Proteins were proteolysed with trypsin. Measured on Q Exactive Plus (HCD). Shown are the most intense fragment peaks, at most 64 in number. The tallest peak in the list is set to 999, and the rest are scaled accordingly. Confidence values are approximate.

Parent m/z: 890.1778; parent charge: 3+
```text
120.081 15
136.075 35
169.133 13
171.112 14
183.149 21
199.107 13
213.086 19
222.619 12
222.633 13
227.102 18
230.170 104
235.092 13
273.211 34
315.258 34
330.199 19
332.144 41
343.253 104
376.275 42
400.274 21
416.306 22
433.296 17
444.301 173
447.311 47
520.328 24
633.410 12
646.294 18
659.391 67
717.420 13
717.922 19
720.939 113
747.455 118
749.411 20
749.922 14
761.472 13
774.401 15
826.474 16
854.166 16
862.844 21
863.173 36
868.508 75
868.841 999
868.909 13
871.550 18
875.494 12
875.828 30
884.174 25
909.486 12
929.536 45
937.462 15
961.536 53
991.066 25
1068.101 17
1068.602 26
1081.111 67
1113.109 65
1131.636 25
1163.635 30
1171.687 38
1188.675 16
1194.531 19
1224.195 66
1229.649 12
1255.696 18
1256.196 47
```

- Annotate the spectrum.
  y1 at 376.28, y2 at 433.30, y3 at 520.33, y4 at 633.41, y5 at 747.46, y9 at 1171.69, y11++ at 720.94, y17++ at 991.07, y19++ at 1113.11, y20++ at 1163.64, b1 at 343.25, b2 at 444.30, b12++ at 749.41, b16++ at 961.54, y19-CH4SO++ at 1081.11, y20-CH4SO++ at 1131.64, a1 at 315.26, a2 at 416.31, parent-CH4SO+++ at 868.84, parent-H2O+++ at 884.17, whole tag at 230.17

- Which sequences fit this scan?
  (+229.16)-LTPM(+15.99)GPGISELRPVLDNLSGK(+229.16) 99%

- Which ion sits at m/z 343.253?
  The peak at m/z 343.253 belongs to b1, i.e. the first residue (L), charge 1+.